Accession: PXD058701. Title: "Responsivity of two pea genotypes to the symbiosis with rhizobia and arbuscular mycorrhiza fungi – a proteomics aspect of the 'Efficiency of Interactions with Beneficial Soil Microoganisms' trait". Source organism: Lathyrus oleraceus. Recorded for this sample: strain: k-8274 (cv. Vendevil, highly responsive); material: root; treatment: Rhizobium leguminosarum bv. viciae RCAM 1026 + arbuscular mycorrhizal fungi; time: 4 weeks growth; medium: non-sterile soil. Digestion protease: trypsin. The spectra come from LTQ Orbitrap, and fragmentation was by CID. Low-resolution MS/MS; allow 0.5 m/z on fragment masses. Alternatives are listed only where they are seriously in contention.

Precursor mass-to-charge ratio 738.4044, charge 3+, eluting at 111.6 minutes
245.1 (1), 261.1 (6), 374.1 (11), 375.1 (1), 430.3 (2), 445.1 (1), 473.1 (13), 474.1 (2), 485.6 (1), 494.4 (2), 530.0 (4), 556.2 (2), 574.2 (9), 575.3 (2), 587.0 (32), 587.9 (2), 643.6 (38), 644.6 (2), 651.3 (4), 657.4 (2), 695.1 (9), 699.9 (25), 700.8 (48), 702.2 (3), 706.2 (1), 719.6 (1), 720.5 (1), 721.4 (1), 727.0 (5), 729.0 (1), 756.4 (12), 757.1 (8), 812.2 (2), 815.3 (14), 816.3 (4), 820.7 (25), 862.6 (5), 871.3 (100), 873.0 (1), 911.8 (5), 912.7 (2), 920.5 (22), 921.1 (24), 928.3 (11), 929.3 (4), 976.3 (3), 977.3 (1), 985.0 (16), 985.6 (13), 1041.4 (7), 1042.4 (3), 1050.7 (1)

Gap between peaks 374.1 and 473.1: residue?
The residue matching the gap of 99.0 is valine (V), residue mass 99.1.

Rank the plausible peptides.
- (+42.01)-AMEVTQILLNAQAVDASLRK | 99%

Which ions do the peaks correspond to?
374.1 b3, 375.1 b3 iso1, 430.3 y8^2+, 473.1 b4, 474.1 b4 iso1, 494.4 y9^2+, 530.0 y10^2+, 574.2 y5, 575.3 y5 iso1, 587.0 y11^2+, 643.6 y12^2+, 699.9 y13^2+, 700.8 y19^3+, 702.2 b6, 756.4 y14^2+, 815.3 b7, 816.3 b7 iso1, 820.7 y15^2+ or b15^2+, 871.3 y16^2+, 920.5 y17^2+, 928.3 b8, 929.3 b8 iso1, 985.0 y18^2+

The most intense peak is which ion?
The peak at m/z 871.3 belongs to y16^2+, i.e. the last 16 residues (TQILLNAQAVDASLRK), charge 2+.